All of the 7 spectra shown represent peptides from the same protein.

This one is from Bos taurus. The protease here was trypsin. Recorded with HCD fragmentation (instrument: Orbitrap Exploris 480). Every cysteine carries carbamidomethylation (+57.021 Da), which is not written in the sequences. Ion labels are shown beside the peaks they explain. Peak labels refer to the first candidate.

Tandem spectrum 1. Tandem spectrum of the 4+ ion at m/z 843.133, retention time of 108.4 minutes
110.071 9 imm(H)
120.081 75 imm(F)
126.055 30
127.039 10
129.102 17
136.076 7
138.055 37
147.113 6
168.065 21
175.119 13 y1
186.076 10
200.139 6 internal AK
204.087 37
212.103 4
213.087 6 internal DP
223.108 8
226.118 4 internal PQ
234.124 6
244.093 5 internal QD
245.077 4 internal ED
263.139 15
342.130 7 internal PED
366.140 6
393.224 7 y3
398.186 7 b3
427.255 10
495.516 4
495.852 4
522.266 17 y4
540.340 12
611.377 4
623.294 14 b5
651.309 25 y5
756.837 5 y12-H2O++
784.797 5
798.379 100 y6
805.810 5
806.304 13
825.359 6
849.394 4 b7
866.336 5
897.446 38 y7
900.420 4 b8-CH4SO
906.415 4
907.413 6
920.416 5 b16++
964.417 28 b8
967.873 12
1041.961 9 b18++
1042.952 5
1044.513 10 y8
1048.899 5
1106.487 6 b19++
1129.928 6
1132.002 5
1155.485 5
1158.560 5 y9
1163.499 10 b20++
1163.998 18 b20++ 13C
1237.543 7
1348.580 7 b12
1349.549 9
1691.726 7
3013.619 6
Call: LM(ox)HPQPEDPDTAKESFQDENFVFEEFAR (confident)

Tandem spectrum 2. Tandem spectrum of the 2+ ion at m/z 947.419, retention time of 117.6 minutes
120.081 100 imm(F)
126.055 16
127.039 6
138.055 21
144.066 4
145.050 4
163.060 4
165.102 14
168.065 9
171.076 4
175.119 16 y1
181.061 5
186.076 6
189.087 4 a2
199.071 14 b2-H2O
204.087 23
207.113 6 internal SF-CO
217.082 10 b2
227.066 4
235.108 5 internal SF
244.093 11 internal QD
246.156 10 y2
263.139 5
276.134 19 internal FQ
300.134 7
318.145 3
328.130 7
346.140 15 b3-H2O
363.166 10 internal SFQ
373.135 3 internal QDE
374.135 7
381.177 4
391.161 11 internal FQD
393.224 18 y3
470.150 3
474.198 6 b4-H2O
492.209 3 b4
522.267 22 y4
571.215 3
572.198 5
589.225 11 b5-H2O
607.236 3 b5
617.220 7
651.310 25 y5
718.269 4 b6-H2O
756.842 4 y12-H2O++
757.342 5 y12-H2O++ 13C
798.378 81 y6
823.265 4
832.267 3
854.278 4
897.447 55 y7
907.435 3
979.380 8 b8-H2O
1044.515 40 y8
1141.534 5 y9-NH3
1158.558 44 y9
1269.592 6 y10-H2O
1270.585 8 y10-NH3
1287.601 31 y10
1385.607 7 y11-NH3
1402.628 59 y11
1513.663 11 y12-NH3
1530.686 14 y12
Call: ESFQDENFVFEEFAR (confident)

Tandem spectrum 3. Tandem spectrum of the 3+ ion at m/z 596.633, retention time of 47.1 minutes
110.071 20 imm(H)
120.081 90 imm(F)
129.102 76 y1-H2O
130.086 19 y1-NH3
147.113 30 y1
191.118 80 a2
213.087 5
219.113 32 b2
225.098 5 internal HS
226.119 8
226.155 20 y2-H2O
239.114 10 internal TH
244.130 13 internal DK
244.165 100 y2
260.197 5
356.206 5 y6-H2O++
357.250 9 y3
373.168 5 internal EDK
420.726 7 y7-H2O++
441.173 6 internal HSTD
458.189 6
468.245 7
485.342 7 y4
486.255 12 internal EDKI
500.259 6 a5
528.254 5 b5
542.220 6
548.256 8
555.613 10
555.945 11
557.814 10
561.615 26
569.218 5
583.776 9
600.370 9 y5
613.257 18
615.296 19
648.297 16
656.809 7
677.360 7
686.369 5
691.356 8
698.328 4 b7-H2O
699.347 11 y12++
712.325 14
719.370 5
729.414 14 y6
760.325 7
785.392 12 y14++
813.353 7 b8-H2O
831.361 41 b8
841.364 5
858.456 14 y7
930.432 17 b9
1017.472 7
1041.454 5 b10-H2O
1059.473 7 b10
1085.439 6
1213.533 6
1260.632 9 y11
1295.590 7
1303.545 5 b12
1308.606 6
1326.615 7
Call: AFATHSTDVEEDKIPK (confident)

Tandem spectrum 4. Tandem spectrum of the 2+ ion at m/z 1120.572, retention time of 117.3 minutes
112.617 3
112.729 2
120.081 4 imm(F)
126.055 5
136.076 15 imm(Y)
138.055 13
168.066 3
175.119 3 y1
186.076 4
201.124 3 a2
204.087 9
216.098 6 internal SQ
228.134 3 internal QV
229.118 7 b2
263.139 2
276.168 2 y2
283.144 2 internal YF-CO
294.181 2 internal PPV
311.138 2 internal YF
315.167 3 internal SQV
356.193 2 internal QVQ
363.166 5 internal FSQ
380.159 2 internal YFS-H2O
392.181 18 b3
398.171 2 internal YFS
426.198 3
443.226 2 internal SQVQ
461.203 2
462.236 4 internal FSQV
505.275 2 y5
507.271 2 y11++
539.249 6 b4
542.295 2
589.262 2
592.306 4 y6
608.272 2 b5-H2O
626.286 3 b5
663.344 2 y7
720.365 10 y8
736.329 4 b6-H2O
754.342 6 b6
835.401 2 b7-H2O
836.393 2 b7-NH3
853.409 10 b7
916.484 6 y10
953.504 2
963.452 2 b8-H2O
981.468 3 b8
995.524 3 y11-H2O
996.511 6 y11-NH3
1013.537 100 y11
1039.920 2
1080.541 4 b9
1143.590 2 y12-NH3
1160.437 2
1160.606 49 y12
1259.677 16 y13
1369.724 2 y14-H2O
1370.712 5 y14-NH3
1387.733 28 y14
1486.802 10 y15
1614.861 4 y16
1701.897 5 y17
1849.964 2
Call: DLYFSQVQVFPPVGASGATTR (confident)

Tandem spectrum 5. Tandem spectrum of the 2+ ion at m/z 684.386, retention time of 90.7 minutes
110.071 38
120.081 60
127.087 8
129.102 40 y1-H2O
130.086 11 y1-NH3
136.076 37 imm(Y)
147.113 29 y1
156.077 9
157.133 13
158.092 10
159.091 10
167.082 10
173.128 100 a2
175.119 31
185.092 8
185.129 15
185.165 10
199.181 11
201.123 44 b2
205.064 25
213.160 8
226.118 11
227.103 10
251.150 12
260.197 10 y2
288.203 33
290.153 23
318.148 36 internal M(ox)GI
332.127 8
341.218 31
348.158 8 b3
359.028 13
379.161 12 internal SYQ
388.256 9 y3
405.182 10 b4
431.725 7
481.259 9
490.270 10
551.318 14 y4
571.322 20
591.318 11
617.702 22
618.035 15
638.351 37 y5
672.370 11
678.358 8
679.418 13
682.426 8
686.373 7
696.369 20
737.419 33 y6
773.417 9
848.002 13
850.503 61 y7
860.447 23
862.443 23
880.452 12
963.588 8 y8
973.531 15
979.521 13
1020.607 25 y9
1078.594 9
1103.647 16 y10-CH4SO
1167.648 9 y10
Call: TVM(ox)GILVSYQIK (confident)

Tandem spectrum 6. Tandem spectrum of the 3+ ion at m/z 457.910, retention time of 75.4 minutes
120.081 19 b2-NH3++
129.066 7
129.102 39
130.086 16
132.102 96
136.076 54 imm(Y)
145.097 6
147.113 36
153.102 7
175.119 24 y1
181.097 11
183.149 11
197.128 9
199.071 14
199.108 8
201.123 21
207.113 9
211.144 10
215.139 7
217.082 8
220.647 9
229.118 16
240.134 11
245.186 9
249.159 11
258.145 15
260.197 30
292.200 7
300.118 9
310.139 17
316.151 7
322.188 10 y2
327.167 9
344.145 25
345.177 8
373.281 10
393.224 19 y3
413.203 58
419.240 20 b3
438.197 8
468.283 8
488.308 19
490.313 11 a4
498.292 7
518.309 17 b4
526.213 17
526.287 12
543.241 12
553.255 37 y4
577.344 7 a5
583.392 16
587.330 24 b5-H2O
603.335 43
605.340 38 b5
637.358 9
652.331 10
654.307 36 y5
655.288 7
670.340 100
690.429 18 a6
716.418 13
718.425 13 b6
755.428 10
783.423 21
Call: RVYVSLTCAFR (confident)

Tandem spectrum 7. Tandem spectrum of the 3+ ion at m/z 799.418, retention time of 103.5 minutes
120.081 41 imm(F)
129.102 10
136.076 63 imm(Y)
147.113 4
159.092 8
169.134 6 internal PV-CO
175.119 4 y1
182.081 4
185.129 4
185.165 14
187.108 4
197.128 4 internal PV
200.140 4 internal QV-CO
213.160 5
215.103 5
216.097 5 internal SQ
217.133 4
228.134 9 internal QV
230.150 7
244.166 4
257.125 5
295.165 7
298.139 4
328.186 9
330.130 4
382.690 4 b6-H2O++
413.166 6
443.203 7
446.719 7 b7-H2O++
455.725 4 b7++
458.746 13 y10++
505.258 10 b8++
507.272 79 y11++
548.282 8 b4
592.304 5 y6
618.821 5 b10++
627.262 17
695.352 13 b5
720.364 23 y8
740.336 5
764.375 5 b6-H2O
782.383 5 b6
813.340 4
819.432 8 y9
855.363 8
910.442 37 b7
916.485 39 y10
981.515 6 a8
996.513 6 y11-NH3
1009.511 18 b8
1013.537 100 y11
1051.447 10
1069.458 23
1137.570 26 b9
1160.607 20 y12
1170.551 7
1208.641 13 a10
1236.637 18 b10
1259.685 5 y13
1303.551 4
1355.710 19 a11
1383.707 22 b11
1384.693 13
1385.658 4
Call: RDLYFSQVQVFPPVGASGATTR (confident)

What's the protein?
S-arrestin (SAG, P08168).

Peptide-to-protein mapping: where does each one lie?
RVYVSLTCAFR (56-66), RDLYFSQVQVFPPVGASGATTR (81-102), DLYFSQVQVFPPVGASGATTR (82-102), AFATHSTDVEEDKIPK (151-166), TVMGILVSYQIK (319-330), LMHPQPEDPDTAKESFQDENFVFEEFAR (355-382), ESFQDENFVFEEFAR (368-382).

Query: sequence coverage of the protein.
89 of 404 residues; coverage 22%.